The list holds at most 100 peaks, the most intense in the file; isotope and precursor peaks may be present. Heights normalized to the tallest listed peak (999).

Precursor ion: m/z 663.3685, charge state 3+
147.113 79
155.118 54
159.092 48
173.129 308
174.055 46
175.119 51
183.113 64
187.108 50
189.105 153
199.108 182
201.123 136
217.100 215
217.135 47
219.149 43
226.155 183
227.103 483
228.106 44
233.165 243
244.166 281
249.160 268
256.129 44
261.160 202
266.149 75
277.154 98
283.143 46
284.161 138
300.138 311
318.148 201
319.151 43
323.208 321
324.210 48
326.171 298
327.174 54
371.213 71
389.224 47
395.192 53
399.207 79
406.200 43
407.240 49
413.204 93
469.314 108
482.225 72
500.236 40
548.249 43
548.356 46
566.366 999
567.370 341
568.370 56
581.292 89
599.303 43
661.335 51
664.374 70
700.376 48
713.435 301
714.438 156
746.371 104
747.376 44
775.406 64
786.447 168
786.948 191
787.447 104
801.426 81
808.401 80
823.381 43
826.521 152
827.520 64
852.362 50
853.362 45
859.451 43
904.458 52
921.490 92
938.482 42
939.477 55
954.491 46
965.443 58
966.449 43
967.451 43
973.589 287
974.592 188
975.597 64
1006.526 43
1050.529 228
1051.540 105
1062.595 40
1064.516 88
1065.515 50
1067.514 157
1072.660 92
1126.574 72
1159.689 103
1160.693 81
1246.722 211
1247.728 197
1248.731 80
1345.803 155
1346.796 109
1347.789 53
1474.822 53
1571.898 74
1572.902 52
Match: ICTVPEVSSVFIFPPKPK
Conf.: confident
PTMs: none; Elemental formula: C95H150N20O24S; Monoisotopic mass: 1987.0853 Da; Mass error: -0.8 ppm; Bonds covered: 14 of 17; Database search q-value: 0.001; Order not shown by the fragments: I1-C2, E6-V7, P15-K16
Peak annotations: 147.113 [y1], 189.105 [a2], 217.100 [b2], 226.155 [y2-H2O], 244.166 [y2], 300.138 [b3-H2O], 318.148 [b3], 319.151 [b3 isotope], 323.208 [internal-PPK], 324.210 [internal-PPK isotope], 326.171 [internal-VPE], 327.174 [internal-VPE isotope], 399.207 [b4-H2O], 413.204 [internal-PEVS], 469.314 [y4], 500.236 [internal-PEVSS], 566.366 [y5], 567.370 [y5 isotope], 568.370 [y5 2nd isotope], 599.303 [internal-PEVSSV], 713.435 [y6], 714.438 [y6 isotope], 786.447 [y14^2+], 786.948 [y14^2+ isotope], 787.447 [y14^2+ 2nd isotope], 826.521 [y7], 827.520 [y7 isotope], 921.490 [b17^2+], 973.589 [y8], 974.592 [y8 isotope], 975.597 [y8 2nd isotope], 1072.660 [y9], 1159.689 [y10], 1160.693 [y10 isotope], 1246.722 [y11], 1247.728 [y11 isotope], 1248.731 [y11 2nd isotope], 1474.822 [y13], 1571.898 [y14], 1572.902 [y14 isotope]

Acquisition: Origin (species): Rattus norvegicus. The sample: material: beta cell line (insulinoma cells); extract: anti-FLAG co-immunoprecipitate, on-bead tryptic digest. Protein cleavage by trypsin. The fragmentation method was HCD, and the measurements were made on Q Exactive.